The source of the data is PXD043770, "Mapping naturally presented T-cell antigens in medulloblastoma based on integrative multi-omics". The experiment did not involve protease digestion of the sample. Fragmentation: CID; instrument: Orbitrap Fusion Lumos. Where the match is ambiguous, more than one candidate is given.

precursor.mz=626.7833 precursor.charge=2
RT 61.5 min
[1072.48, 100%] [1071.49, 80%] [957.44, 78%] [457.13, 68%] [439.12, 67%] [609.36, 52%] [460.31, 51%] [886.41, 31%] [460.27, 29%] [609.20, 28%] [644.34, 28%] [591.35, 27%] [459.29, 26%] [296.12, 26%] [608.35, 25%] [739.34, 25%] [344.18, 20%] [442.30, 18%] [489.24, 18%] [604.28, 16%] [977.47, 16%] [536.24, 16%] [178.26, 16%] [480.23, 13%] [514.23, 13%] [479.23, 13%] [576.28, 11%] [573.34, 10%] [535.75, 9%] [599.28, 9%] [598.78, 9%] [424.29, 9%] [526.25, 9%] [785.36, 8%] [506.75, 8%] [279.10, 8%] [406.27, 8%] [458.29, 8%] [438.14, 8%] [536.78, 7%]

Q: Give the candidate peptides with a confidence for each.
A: [Gln->pyro-Glu]-QELNDRFANY
How sure: 0.99

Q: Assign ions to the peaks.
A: 279.10 is y2-NH3 | 296.12 is y2 | 479.23 is b8^2 | 506.75 is y8^2 | 514.23 is y4 | 536.24 is b9^2 | 739.34 is b6 | 785.36 is y6 | 886.41 is b7 | 957.44 is b8 | 1071.49 is b9

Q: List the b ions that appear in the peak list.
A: b6, b7, b8 and b9.

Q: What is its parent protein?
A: Vimentin (VIM, P08670), residues 108 to 117; it is shared, with other genes numbering 1.

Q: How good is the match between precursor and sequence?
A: Using the theoretical m/z of 626.7833, one obtains an error of 0.0 ppm.